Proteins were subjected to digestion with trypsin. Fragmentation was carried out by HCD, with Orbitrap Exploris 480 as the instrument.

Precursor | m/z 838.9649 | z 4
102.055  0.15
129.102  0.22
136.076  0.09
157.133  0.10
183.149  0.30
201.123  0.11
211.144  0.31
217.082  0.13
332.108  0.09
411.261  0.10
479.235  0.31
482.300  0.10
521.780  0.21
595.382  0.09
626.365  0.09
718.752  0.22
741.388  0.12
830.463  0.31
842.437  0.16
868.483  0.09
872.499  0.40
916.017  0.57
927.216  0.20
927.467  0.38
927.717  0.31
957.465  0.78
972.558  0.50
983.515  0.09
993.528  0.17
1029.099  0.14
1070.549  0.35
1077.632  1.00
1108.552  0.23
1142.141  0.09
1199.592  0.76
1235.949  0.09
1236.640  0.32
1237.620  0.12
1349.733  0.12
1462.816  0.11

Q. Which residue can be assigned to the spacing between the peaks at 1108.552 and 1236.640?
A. The gap is 128.088, which matches lysine (K), residue mass 128.095.

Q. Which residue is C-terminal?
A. It is lysine (K).

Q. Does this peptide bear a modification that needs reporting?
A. No modifications to list.

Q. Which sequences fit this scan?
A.
1. TDDIRIQDIEPLISPAILIKDYPATTEIAK | high, 99%

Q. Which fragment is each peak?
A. [(1077.63, "y20(2+)"), (957.47, "b8"), (1199.59, "b10"), (916.02, "y17(2+)"), (972.56, "y18(2+)"), (872.50, "y16(2+)"), (1070.55, "b9"), (1236.64, "y11"), (211.14, "int(PL)"), (479.24, "b8(2+)"), (830.46, "y8"), (183.15, "int(PL-28)"), (1108.55, "y10"), (718.75, "y20(3+)"), (129.10, "y1-18"), (993.53, "y9"), (842.44, "b7"), (102.06, "imm E"), (1029.10, "y19(2+)"), (217.08, "b2"), (1349.73, "y12"), (201.12, "y2-17"), (1462.82, "y13"), (411.26, "int(PLIS)"), (136.08, "imm Y"), (332.11, "b3"), (1142.14, "y21(2+)")]

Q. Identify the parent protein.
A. Phospho-2-dehydro-3-deoxyheptonate aldolase (Amuc_0744, B2UQ45), residues 6 to 35.

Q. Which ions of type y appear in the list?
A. y8, y9, y10, y11, y12, y13, y16, y17, y18, y19, y20 and y21.

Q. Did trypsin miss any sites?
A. Number missed: 2, directly after R5 and K20.

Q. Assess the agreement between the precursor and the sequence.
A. The calculated value is m/z 838.9617, and the resulting error is +3.8 ppm.